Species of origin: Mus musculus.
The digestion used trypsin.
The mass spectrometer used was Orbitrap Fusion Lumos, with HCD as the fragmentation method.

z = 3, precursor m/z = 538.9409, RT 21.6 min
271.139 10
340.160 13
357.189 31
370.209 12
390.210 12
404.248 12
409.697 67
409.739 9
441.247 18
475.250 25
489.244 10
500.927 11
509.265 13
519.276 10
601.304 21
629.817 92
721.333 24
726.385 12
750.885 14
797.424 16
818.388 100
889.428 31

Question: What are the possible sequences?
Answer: NK(gg)GPSKAPSDDGSLK (0.99)

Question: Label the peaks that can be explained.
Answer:
y4 404.248
y5 519.276
y7 721.333
y8 818.388
y8^2+ 409.697
y9 889.428
y10^2+ 509.265
y12^2+ 601.304
y13^2+ 629.817
y14^2+ 750.885
y14^3+ 500.927
b2 357.189
b6 726.385
b7 797.424
b2-NH3 340.160
b7-H2O^2+ 390.210
internal GPSK 370.209